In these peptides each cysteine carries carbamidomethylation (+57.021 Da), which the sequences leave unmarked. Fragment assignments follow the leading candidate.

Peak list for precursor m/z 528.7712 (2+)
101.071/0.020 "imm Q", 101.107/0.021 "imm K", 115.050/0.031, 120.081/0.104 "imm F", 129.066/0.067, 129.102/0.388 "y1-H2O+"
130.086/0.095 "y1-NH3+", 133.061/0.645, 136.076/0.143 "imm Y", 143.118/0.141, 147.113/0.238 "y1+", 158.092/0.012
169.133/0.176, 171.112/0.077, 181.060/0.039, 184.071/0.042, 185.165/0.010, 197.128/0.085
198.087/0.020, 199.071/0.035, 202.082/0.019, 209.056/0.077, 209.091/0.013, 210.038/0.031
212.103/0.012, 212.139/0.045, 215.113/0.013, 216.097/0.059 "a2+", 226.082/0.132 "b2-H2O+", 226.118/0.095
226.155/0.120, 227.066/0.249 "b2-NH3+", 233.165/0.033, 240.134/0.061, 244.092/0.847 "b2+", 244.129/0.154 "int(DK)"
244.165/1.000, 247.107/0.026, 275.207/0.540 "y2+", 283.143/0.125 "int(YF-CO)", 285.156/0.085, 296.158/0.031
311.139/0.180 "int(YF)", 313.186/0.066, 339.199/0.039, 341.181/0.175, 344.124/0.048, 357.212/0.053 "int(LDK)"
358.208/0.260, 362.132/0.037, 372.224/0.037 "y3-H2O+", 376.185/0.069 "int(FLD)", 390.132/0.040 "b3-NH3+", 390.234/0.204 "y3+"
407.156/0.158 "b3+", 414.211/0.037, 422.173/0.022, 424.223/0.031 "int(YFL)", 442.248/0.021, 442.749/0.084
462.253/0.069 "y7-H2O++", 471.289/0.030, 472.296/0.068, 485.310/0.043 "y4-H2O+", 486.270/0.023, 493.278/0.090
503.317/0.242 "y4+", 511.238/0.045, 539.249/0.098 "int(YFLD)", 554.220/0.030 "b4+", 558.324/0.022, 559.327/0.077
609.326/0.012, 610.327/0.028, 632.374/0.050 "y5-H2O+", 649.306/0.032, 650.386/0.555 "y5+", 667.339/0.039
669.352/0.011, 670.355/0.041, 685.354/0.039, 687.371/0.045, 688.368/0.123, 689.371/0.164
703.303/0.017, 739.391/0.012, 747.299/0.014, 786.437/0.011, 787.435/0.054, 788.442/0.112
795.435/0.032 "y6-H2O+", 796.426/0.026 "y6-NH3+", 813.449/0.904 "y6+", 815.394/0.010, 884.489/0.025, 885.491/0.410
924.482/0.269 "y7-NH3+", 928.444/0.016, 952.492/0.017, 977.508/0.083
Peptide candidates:
#1 DQYFLDKK	almost certain, 99%
Modified residues: none; Chemical formula: C49H73N11O15; Theoretical neutral mass: 1055.5288 Da; Precursor error: -0.9 ppm

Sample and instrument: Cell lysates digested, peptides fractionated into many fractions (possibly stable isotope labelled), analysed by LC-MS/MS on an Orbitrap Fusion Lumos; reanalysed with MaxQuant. Experimental condition: material: cells. Protease for the digest: trypsin. For these measurements the instrument was Orbitrap Fusion Lumos.